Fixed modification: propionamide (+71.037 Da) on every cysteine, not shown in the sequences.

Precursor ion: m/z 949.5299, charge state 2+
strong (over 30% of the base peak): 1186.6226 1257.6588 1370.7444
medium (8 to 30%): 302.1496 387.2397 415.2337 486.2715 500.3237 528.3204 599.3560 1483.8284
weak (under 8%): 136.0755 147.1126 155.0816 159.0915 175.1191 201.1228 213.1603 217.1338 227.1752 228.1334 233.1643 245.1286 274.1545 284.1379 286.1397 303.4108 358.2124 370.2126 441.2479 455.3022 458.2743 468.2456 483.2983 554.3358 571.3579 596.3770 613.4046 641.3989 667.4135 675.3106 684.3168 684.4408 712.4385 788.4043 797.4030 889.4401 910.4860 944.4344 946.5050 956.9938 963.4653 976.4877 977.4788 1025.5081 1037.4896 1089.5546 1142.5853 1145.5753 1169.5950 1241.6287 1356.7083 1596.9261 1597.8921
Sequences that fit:
1. GPFLIIAPLSTIANWER - 99%
Modified residues: none | Precursor error: -0.5 ppm | Intensity explained: 73% | Backbone bonds with an ion: 9 of 16 | Protein: Chromodomain-helicase-DNA-binding protein 9 (CHD9, Q3L8U1) | Position in protein: 909-925 | Organism: Homo sapiens | Measured neutral mass: 1897.045 Da
What each peak is: 155.0816 b2; 159.0915 imm W; 175.1191 y1; 201.1228 internal LS; 217.1338 internal PF-CO; 227.1752 internal LI; 245.1286 internal PF; 274.1545 a3; 284.1379 b3-H2O; 302.1496 b3; 358.2124 internal PFL; 387.2397 a4; 415.2337 b4; 500.3237 a5; 528.3204 b5; 613.4046 a6; 641.3989 b6; 684.4408 a7; 712.4385 b7; 788.4043 y6; 976.4877 y8; 1169.5950 y10-NH3; 1186.6226 y10; 1257.6588 y11; 1370.7444 y12; 1483.8284 y13

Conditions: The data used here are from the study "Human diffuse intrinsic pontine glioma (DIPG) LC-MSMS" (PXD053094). Source organism: Homo sapiens. Recorded for this sample: material: anti-Flag immunoprecipitate from whole-cell lysate; extract: Flag affinity pull-down, SDS-PAGE gel bands. Protein cleavage by trypsin. Measured on Q Exactive HF (HCD).